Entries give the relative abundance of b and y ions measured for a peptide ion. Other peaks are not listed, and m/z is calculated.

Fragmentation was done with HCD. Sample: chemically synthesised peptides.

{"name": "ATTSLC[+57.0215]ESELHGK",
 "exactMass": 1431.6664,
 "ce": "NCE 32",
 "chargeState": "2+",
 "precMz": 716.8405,
 "mz": [147.1128, 173.0921, 204.1343, 341.1932, 361.1718, 454.2773, 480.2162, 536.7582, 580.2742, 583.3198, 630.7981, 670.3519, 681.3219, 799.3945, 959.4251, 1072.5092, 1159.5413, 1229.5466, 1260.5889],
 "intensity": [3, 21, 28, 44, 3, 13, 13, 14, 12, 8, 18, 28, 6, 34, 100, 34, 41, 3, 24],
 "annotation": ["y1", "b2", "y2", "y3", "b4", "y4", "y8 2+", "y9 2+", "y10 2+", "y5", "y11 2+", "y6", "y12 2+", "y7", "y8", "y9", "y10", "b11", "y11"]}

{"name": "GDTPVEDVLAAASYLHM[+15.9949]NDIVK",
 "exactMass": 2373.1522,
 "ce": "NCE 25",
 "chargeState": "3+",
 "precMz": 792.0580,
 "mz": [147.1128, 173.0557, 246.1812, 274.1034, 359.2653, 436.7184, 470.2245, 653.8267, 689.3452, 724.8638, 735.3705, 781.4058, 830.9400, 872.4294, 888.4535, 952.9747, 985.5135, 1002.5090, 1051.0354, 1101.5592, 1235.6089],
 "intensity": [5, 5, 3, 21, 3, 3, 5, 5, 11, 21, 50, 29, 13, 11, 37, 66, 3, 37, 100, 3, 5],
 "annotation": ["y1", "b2", "y2", "b3", "y3", "y7 2+", "b5", "y11 2+", "y12 2+", "y13 2+", "y6", "y14 2+", "y15 2+", "y7", "y16 2+", "y17 2+", "y8", "y18 2+", "y19 2+", "y20 2+", "y10"]}

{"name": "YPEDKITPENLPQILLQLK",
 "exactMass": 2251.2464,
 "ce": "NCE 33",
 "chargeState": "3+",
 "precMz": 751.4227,
 "mz": [147.1128, 260.1969, 261.1234, 388.2554, 390.1660, 476.8131, 501.3395, 505.1929, 533.3552, 537.2611, 594.2826, 614.4236, 633.2878, 650.8246, 703.4243, 727.5076, 746.3719, 763.3803, 847.4196, 855.5662, 876.4644, 944.4724, 952.6190, 1045.0988, 1065.7030, 1073.5150, 1179.7460, 1187.5579, 1300.6420, 1405.8413, 1506.8890],
 "intensity": [6, 9, 8, 11, 3, 61, 19, 5, 3, 5, 15, 22, 7, 6, 2, 27, 8, 4, 14, 13, 1, 2, 100, 1, 3, 5, 3, 11, 9, 3, 1],
 "annotation": ["y1", "y2", "b2", "y3", "b3", "y8 2+", "y4", "b4", "y9 2+", "b9 2+", "b10 2+", "y5", "b5", "b11 2+", "y12 2+", "y6", "b6", "b13 2+", "b7", "y7", "b15 2+", "b8", "y8", "y18 2+", "y9", "b9", "y10", "b10", "b11", "y12", "y13"]}

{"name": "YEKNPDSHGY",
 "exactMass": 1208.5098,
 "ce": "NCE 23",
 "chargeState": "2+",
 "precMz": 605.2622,
 "mz": [239.1026, 293.1132, 376.1616, 421.2082, 459.2092, 463.1936, 486.2145, 514.7252, 523.7305, 535.2511, 578.2205, 675.2733, 747.3308, 789.3162, 834.3629, 917.4112, 971.4218, 1046.4537],
 "intensity": [3, 35, 9, 21, 100, 38, 35, 42, 26, 54, 4, 78, 32, 70, 5, 53, 6, 5],
 "annotation": ["y2", "b2", "y3", "b3", "y8 2+", "y4", "b8 2+", "b9 2+", "y9 2+", "b4", "y5", "y6", "b6", "y7", "b7", "y8", "b8", "y9"]}

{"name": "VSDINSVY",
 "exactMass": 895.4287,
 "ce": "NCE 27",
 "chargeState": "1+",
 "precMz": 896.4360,
 "mz": [182.0812, 187.1077, 281.1496, 302.1347, 368.1816, 415.2187, 482.2245, 529.2617, 595.3086, 616.2937, 715.3621],
 "intensity": [5, 12, 12, 100, 2, 43, 5, 38, 2, 58, 39],
 "annotation": ["y1", "b2", "y2", "b3", "y3", "b4", "y4", "b5", "y5", "b6", "b7"]}

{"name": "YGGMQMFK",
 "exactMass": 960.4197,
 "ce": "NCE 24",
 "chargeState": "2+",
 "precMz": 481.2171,
 "mz": [147.1128, 221.0921, 278.1135, 294.1812, 409.1540, 425.2217, 537.2126, 553.2803, 668.2531, 684.3207, 741.3422, 798.3637, 815.3215],
 "intensity": [10, 28, 9, 12, 1, 8, 2, 9, 2, 6, 48, 100, 2],
 "annotation": ["y1", "b2", "b3", "y2", "b4", "y3", "b5", "y4", "b6", "y5", "y6", "y7", "b7"]}

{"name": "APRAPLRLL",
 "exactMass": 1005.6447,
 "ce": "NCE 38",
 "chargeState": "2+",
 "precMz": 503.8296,
 "mz": [132.1019, 169.0972, 245.1860, 247.1477, 303.6897, 325.1983, 381.7403, 396.2354, 401.2871, 419.7847, 438.2823, 468.3111, 493.2881, 514.3712, 606.3722, 611.4239, 682.4610],
 "intensity": [19, 14, 19, 14, 3, 31, 83, 19, 8, 11, 19, 28, 3, 3, 39, 86, 100],
 "annotation": ["y1", "b2", "y2", "b5 2+", "b6 2+", "b3", "b7 2+", "b4", "y3", "y7 2+", "b8 2+", "y8 2+", "b5", "y4", "b6", "y5", "y6"]}

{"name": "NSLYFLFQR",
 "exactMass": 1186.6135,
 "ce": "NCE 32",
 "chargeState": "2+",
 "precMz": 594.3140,
 "mz": [175.1190, 202.0822, 303.1775, 315.1663, 437.2345, 450.2459, 478.2296, 537.2925, 563.3300, 710.3984, 873.4617, 986.5458, 1073.5779],
 "intensity": [12, 30, 6, 40, 1, 25, 3, 1, 31, 74, 100, 31, 4],
 "annotation": ["y1", "b2", "y2", "b3", "y6 2+", "y3", "b4", "y8 2+", "y4", "y5", "y6", "y7", "y8"]}